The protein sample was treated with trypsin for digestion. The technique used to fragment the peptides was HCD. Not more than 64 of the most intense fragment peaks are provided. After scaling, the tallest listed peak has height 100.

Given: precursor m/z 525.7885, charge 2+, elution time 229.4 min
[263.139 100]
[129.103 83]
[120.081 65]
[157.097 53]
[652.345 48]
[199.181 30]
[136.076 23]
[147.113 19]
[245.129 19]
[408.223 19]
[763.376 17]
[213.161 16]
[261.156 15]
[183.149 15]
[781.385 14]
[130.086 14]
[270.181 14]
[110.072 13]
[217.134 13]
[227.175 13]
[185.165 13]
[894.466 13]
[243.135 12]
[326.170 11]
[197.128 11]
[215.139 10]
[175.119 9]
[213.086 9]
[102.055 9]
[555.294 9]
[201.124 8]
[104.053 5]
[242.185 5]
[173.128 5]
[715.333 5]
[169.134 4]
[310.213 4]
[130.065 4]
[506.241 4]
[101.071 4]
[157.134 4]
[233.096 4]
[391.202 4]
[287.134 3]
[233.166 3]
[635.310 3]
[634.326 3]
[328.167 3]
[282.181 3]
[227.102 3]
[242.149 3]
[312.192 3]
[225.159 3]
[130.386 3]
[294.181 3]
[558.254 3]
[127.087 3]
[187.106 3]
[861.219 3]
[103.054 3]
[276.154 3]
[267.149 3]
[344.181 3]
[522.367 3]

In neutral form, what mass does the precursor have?
Neutral mass = 2 × (m/z − 1.00728) = 1049.562 Da.

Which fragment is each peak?
102.055 [imm E] | 120.081 [imm F] | 129.103 [a(1)] | 130.086 [y(1)-NH3] | 147.113 [y(1)] | 157.097 [b(1)] | 215.139 [int. IE-CO] | 217.134 [int. PF-CO] | 227.102 [int. EP] | 242.185 [a(2)] | 243.135 [int. IE] | 245.129 [int. PF] | 261.156 [y(2)] | 270.181 [b(2)] | 391.202 [y(6)++] | 408.223 [y(3)] | 506.241 [int. PFFN] | 555.294 [y(4)] | 635.310 [y(5)-NH3] | 652.345 [y(5)] | 763.376 [y(6)-H2O] | 781.385 [y(6)] | 894.466 [y(7)]

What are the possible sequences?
{"(+43.01)-LIEPFFNK": "confident, 99%"}